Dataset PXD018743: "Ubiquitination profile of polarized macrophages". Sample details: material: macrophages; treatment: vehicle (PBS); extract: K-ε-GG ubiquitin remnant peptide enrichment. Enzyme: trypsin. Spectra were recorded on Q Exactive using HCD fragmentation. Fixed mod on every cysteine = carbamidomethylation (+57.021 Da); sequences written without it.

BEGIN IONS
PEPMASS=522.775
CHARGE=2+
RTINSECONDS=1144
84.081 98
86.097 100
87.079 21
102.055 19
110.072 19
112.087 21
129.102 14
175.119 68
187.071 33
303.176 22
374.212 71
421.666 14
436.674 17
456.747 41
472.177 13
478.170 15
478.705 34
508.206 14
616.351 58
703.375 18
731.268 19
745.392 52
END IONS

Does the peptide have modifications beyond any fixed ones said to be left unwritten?
Yes, modified as follows: a diglycine remnant of ubiquitin on K5.

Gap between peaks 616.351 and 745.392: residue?
The gap amounts to 129.041; the matching residue is glutamate (E) at residue mass 129.043.

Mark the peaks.
| m/z | ion |
|---|---|
| 86.097 | imm L/I |
| 374.212 | y3 |
| 175.119 | y1 |
| 616.351 | y4 |
| 745.392 | y5 |
| 187.071 | b2 |
| 303.176 | y2 |
| 112.087 | imm R-NH3 |
| 102.055 | a1 |

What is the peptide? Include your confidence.
EGLEK(gg)AQR (99%)

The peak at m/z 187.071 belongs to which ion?
It is b2 at m/z 187.071: the first 2 residues (EG), charge 1+.